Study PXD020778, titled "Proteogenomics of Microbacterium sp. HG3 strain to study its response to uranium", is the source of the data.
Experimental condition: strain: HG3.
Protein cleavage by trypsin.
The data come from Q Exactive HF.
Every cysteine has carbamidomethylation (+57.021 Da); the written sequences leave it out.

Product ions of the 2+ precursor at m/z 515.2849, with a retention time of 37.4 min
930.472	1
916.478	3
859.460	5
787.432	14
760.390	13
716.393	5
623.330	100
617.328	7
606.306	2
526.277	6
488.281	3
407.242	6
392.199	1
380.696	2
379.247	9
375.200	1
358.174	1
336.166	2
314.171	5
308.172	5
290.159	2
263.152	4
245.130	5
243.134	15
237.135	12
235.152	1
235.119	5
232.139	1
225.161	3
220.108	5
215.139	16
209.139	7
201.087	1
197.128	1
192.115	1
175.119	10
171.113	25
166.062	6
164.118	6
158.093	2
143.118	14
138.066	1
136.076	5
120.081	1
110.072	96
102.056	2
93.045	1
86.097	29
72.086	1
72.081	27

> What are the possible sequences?
LEAVEIAER
Certainty: 98%
Competing matches: -

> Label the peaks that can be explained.
mz,ion
86.097,imm(L/I)
72.081,imm(V)
215.139,a2
243.134,b2
787.432,y7
175.119,y1
617.328,y5
314.171,b3
716.393,y6
916.478,y8
488.281,y4
102.056,imm(E)
158.093,y1-17
358.174,y3-17
375.200,y3
Likely also present: VAVHPFFGR (2+), giving b2 171.113, y2 232.139, b4 407.242, y4 526.277, y5 623.330, y6 760.390, y7 859.460